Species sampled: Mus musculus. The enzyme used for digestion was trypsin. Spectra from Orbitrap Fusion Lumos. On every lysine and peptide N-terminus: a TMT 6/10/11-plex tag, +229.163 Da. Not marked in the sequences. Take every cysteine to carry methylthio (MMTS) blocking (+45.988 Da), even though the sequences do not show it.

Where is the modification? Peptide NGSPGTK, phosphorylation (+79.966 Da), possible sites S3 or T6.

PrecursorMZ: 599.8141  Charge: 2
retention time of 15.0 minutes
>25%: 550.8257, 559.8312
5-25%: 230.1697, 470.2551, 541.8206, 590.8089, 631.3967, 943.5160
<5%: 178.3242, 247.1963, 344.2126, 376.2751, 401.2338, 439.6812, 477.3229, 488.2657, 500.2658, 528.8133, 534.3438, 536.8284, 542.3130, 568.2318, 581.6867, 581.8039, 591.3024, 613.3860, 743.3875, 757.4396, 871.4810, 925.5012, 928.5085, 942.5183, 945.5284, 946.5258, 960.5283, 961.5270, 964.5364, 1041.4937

The position is S3, as in NGS[+79.9663]PGTK. Checked against y2 at 477.3229, y3 at 534.3438 and y4 at 631.3967: S3 fits, no fit for T6.

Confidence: 0.99
Ion assignments: cleaved tag = 230.1697 | b1 = 344.2126 | y1 = 376.2751 | b2 = 401.2338 | b3-H3PO4 = 470.2551 | y2 = 477.3229 | y3 = 534.3438 | precursor-H3PO4^2 = 550.8257 | b3 = 568.2318 | precursor-H2O^2 = 590.8089 | precursor-NH3^2 = 591.3024 | y4-H2O = 613.3860 | y4 = 631.3967 | y6-H3PO4 = 757.4396